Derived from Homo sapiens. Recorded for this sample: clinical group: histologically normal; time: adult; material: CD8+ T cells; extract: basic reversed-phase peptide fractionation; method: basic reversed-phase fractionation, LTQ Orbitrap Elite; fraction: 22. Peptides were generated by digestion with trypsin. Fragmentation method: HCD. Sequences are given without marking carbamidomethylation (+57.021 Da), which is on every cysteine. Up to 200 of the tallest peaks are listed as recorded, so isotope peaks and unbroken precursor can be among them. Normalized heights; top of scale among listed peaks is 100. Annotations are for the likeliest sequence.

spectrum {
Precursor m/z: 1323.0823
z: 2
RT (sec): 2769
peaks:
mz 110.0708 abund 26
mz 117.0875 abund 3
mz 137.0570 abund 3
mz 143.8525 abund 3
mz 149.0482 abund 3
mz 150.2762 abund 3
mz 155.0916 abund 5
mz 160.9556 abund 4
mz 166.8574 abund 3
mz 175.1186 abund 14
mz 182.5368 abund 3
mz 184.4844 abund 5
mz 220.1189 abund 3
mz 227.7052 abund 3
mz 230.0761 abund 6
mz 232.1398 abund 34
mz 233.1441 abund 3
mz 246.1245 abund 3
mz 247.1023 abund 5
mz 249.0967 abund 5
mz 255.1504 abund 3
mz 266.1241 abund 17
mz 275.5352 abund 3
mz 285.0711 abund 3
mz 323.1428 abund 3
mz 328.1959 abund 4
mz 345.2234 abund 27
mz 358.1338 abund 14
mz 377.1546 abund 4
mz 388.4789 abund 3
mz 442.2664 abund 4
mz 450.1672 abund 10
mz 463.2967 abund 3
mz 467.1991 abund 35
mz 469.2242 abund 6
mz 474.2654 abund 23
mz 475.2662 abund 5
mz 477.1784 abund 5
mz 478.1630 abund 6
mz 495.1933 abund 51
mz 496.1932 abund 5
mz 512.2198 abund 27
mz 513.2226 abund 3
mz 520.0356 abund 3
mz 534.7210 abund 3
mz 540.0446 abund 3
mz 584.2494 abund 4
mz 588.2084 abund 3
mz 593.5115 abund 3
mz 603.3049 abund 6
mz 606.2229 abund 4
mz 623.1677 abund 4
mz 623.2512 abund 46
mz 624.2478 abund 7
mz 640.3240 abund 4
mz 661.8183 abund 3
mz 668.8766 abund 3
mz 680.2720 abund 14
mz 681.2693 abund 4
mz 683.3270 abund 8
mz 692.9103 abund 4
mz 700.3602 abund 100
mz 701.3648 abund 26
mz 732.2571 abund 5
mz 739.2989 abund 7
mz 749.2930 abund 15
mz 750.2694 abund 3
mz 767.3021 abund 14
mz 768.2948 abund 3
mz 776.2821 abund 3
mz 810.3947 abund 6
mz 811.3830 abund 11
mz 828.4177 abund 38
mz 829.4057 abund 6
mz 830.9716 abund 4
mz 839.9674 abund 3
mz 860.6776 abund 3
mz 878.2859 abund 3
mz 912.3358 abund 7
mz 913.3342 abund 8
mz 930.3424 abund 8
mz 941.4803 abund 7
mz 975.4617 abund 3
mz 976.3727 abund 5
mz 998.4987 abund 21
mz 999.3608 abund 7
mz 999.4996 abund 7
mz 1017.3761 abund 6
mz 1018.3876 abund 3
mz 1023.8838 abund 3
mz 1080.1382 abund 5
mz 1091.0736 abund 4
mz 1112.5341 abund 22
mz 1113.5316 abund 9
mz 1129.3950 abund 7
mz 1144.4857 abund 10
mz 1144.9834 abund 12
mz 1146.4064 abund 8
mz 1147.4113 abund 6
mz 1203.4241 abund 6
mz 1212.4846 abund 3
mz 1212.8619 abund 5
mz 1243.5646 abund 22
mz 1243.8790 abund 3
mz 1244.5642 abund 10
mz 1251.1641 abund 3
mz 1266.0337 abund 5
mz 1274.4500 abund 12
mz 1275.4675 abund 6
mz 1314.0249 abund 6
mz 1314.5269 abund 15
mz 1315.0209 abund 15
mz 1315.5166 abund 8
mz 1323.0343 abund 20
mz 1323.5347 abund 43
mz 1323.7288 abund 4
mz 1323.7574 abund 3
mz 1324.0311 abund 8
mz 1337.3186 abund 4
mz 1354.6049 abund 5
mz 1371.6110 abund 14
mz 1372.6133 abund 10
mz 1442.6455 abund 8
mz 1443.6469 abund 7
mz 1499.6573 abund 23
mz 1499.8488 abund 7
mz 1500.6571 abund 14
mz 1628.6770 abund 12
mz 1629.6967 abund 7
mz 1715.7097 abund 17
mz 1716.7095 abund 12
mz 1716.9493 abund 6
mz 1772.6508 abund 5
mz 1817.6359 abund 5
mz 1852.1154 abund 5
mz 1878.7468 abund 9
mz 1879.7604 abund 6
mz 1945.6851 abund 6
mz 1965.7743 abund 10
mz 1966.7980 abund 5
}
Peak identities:
175.1186 y1 +R
232.1398 y2 +G
345.2234 y3 +I
474.2654 y4 +E
603.3049 y5 +E
700.3602 y6 +P
828.4177 y7 +Q
230.0761 b2 +DN
358.1338 b3 +Q
495.1933 b4 +H
623.2512 b5 +Q
680.2720 b6 +G
767.3021 b7 +S
328.1959 y3-NH3
683.3270 y6-NH3
477.1784 b4-H2O
478.1630 b4-NH3
606.2229 b5-NH3
749.2930 b7-H2O
913.3342 b8-NH3
467.1991 a4
266.1241 int. QH
323.1428 int. HQG
469.2242 int. PEEI
110.0708 H immonium
233.1441 y2 isotope
475.2662 y4 isotope
496.1932 b4 isotope
681.2693 b6 isotope
701.3648 y6 isotope
Ranking:
1) DNQHQGSYSEGAQMNGIQPEEIGR [0.99]
Mods: none
Calculated monoisotopic mass: 2644.1572 Da
Precursor error: -2.7 ppm
Share of listed intensity explained: 42%
From protein: General vesicular transport factor p115 (USO1, O60763)
Position in protein: 711-734
Protein's organism: Homo sapiens
Measured neutral mass: 2644.150 Da
Stretches of unproven order: D1-N2, Y8-I17